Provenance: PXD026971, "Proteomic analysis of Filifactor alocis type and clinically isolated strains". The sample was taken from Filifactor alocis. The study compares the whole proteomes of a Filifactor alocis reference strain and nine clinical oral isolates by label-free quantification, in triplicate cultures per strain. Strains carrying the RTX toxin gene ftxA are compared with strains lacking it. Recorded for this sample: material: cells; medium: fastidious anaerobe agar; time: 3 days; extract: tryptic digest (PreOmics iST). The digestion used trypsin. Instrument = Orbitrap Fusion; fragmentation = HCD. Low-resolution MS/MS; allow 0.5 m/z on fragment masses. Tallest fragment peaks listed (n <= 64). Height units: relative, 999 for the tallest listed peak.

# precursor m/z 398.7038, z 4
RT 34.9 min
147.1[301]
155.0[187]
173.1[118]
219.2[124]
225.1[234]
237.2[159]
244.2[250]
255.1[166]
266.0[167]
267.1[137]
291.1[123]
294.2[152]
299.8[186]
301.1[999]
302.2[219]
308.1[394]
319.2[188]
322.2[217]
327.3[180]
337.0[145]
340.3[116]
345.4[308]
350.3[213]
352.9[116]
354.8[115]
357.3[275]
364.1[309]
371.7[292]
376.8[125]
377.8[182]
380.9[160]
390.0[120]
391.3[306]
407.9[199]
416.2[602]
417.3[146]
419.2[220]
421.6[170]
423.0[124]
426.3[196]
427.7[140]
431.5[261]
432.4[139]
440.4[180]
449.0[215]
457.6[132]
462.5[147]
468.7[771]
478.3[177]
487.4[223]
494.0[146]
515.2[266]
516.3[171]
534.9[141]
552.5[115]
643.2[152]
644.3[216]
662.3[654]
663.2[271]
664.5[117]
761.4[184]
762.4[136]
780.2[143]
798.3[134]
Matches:
1. NGQSHLGHVFVDGPK, confident, 99%
Error: -2.6 ppm; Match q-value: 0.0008; Protein: Multifunctional fusion protein (msrB, D6GT56); Neutral mass: 1590.786 Da; Order not fixed by the main ion series: N1-H5, G7-H8
Annotation:
147.1: y1
244.2: y2
301.1: y3
319.2: b6^2 or y9^3
416.2: y4
417.3: y4 iso1
478.3: y9^2
515.2: y5
534.9: y10^2
644.3: y6-H2O
662.3: y6
663.2: y6 iso1
761.4: y7